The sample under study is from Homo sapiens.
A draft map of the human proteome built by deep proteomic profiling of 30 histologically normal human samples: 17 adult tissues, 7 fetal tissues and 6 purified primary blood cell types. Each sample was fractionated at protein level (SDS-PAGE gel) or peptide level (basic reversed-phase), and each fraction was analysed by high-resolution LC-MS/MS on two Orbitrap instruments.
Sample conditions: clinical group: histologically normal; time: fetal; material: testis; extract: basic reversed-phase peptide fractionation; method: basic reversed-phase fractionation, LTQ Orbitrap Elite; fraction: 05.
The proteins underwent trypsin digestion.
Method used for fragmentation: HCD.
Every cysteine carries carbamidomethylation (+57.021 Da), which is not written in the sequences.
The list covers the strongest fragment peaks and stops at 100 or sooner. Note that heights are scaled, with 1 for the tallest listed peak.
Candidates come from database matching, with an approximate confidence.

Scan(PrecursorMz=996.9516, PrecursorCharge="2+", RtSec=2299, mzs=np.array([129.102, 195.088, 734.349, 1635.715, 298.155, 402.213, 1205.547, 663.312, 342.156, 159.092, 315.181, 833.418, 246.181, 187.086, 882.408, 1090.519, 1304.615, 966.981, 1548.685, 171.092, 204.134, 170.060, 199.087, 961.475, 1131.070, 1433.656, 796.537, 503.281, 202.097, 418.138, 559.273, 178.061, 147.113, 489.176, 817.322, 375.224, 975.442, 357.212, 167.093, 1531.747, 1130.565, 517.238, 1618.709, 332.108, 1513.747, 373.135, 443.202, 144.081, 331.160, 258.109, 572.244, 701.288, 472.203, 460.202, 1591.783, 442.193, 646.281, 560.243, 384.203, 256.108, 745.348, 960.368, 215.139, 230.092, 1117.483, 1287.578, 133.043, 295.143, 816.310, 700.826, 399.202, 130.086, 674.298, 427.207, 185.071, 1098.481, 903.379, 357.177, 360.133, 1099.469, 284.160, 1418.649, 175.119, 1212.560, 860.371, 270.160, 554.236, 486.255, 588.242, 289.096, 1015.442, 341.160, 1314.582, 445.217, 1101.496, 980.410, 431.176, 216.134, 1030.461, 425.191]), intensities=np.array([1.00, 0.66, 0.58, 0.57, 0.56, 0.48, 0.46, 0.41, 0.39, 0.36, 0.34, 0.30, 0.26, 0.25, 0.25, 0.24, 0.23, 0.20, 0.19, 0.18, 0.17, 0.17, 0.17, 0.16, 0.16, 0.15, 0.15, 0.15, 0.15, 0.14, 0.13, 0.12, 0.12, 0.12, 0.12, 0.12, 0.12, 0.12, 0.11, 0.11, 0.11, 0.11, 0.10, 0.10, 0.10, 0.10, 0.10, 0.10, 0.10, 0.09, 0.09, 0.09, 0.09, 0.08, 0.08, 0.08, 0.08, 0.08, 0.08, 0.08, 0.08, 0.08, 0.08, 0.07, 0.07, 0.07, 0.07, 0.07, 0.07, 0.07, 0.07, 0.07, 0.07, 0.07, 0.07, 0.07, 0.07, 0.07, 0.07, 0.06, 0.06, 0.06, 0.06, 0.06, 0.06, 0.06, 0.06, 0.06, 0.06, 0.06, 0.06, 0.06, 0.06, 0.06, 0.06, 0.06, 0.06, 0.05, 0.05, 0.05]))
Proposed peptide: [Carbamyl]-WKSDEVDEQVACQEVK [firm]
Error: -0.4 ppm
Bond coverage: 15 of 15
Taxon: Homo sapiens
Order taken from the database: none
Peak identities: y_1-H2O = 129.102; y_6 = 734.349; y_14 = 1635.715; y_10 = 1205.547; y_5 = 663.312; imm W = 159.092; y_7 = 833.418; y_2 = 246.181; y_15^2 = 882.408; y_9 = 1090.519; y_11 = 1304.615; y_13 = 1548.685; y_8 = 961.475; y_12 = 1433.656; y_4 = 503.281; a_1 = 202.097; internal CQE = 418.138; y_1 = 147.113; internal ACQE = 489.176; y_3 = 375.224; y_3-H2O = 357.212; internal SDE = 332.108; internal DEQ = 373.135; internal KSD = 331.160; internal VDEQ = 472.203; internal KSDE = 460.202; y_5-NH3 = 646.281; b_4 = 560.243; b_1 = 230.092; y_11-NH3 = 1287.578; imm C(cam) = 133.043; y_1-NH3 = 130.086; b_3-H2O = 427.207; b_7 = 903.379; internal EQV = 357.177; internal ACQ = 360.133; y_4-NH3 = 486.255; b_2-NH3 = 341.160; b_3 = 445.217; internal SDEV = 431.176